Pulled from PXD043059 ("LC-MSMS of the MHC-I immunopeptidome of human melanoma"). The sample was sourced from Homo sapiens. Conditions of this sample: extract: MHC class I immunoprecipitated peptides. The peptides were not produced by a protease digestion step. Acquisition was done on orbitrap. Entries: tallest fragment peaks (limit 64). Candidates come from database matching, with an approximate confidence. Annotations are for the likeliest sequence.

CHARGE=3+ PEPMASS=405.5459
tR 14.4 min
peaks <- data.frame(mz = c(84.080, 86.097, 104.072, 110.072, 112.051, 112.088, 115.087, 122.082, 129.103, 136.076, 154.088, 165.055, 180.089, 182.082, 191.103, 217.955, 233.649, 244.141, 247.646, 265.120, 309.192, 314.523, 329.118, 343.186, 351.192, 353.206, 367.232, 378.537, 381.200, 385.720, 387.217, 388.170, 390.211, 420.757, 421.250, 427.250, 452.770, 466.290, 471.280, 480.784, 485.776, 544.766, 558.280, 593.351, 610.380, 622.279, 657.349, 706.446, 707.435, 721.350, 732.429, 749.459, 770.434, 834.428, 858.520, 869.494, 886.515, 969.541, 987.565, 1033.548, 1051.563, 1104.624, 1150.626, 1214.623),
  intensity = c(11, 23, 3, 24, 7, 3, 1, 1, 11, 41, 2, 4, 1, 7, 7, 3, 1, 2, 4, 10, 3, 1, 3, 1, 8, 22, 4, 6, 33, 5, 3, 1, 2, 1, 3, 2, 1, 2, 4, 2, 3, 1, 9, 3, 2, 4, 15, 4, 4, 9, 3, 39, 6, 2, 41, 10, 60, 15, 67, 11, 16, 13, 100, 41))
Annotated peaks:
ion	m/z
Imm-L/I	86.097
Imm-H	110.072
Imm-R-NH3	112.088
Imm-Y	136.076
y1	182.082
b3++	191.103
b2	244.141
b4++	247.646
y2-CH4SO	265.120
y2	329.118
a3	353.206
b3	381.200
y4-CH4SO	558.280
b5	593.351
y4	622.279
y5-CH4SO	657.349
y5	721.350
b6-NH3	732.429
b6	749.459
y6-CH4SO	770.434
y6	834.428
a7	858.520
b7-NH3	869.494
b7	886.515
b8	1033.548
precursor	1214.623
Shortlist:
* RSHLVRHM[+15.9949]Y 99%
Modifications: oxidation on M8; Calculated monoisotopic mass: 1213.6138 Da; Explained intensity: 57%; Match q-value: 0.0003; Protein match: Zinc finger protein 319 (ZNF319, Q9P2F9); Position in protein: 270-278; Organism: Homo sapiens; Measured neutral mass: 1213.616 Da